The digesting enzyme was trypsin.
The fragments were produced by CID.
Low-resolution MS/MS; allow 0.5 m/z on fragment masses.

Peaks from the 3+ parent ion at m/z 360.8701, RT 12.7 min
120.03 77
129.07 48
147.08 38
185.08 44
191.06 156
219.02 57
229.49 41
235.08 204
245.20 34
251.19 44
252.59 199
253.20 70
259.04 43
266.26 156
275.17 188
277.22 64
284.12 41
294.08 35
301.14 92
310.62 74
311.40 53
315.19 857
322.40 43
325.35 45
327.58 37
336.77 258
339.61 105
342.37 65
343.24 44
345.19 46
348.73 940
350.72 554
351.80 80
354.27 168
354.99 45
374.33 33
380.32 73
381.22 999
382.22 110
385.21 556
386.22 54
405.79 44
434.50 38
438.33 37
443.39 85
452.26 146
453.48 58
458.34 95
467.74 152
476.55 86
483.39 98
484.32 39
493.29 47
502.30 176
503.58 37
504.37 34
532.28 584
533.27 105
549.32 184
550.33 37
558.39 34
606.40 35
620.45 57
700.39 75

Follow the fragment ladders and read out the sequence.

The precursor is at m/z 360.8701, its charge is 3+, and its neutral mass is 1079.588 Da.

y series | from C-terminus | start H2O + H+ (19.018):
y1 147.08: +128.06 = K/Q
y2 284.12: +137.04 = H
y3 381.22: +97.10 = P
y4 452.26: +71.04 = A
y5 549.32: +97.06 = P
What is left from the last y ion to MH+: 531.28 = an unresolved gap

b series read N-terminus first; origin at a proton (1.007):
b(n) 385.21: +384.20 = an unresolved gap
b(n) 532.28: +147.07 = F
b(n) 700.39: +168.11 = a gap that may be A + P (this step gives no order)
Subtract the last b ion from the whole peptide (MH+, less water): 362.20 = an unresolved gap

What the steps support is [gap 384.20]FPAPH(K/Q); they leave the rest open.

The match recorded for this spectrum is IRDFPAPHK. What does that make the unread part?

IRD weighs 384.212, for the gap of 384.20.
Calculated mass 1079.588 Da; observed 1079.588 Da.

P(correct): 99%
Marked peaks: y3 at 381.22; y6^2 at 348.73; b5^2 at 315.19; b4 at 532.28; b3 at 385.21; b6^2 at 350.72; y5^2 at 275.17; y5 at 549.32; y3^2 at 191.06; b8^2 at 467.74; y4 at 452.26; y3 M+1 at 382.22; b4 M+1 at 533.27; Imm-F at 120.03; b6 at 700.39; b2-17 at 253.20; b3 M+1 at 386.22; y1-18 at 129.07; y2 at 284.12; y1 at 147.08; y5 M+1 at 550.33